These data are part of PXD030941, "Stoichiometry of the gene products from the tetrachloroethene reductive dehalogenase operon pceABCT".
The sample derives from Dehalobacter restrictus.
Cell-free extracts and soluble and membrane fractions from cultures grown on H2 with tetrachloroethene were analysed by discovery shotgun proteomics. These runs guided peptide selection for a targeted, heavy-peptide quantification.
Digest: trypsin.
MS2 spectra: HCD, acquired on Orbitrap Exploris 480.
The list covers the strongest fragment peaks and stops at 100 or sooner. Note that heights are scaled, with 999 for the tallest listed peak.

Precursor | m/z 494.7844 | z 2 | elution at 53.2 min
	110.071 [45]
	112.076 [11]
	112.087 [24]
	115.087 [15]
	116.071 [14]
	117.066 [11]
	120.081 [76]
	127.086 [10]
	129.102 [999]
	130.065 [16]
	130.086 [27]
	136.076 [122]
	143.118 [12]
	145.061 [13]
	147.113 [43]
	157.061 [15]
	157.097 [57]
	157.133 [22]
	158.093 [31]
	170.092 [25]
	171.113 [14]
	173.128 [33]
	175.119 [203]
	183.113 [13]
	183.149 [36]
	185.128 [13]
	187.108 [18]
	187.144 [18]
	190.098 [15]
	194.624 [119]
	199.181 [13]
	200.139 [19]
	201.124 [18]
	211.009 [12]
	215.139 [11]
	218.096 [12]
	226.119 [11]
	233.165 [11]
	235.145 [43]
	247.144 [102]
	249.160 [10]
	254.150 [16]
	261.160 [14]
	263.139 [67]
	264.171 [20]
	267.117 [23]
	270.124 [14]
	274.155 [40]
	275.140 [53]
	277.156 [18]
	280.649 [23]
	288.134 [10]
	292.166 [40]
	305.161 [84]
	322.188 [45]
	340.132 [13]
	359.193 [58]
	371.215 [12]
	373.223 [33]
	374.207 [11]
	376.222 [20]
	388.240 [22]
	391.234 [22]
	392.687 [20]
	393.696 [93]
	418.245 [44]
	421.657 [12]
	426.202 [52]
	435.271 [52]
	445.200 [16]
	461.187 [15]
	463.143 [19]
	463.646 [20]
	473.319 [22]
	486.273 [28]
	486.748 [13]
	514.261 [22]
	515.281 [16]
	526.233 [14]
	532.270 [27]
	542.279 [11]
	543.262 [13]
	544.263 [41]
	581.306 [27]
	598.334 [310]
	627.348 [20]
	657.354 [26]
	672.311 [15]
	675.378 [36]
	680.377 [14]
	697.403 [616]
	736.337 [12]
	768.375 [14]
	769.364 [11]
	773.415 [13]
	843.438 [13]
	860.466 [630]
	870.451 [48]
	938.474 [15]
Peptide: KYVYLFR (prob. 99%)
PTMs: none; Formula: C50H73N11O10; Monoisotopic mass: 987.5542 Da; Precursor mass error: +0.1 ppm; Bond coverage: 6 of 6; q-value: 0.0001; Measured neutral mass: 987.554 Da; Residues whose order the peaks leave open: none
Matched peaks: imm R-NH3 at 112.09 | imm F at 120.08 | imm Y at 136.08 | y1-NH3 at 158.09 | y1 at 175.12 | internal LF-CO at 233.17 | internal YV-CO at 235.15 | internal YL-CO at 249.16 | internal LF at 261.16 | internal YV at 263.14 | a2 at 264.17 | b2-H2O at 274.16 | b2-NH3 at 275.14 | internal YL at 277.16 | b2 at 292.17 | y2-NH3 at 305.16 | y2 at 322.19 | b3-H2O at 373.22 | b3-NH3 at 374.21 | internal VYL at 376.22 | b3 at 391.23 | y3-NH3 at 418.25 | internal YVY at 426.20 | y3 at 435.27 | precursor-NH3²⁺ at 486.27 | y4-NH3 at 581.31 | y4 at 598.33 | y5-NH3 at 680.38 | y5 at 697.40 | y6-NH3 at 843.44 | y6 at 860.47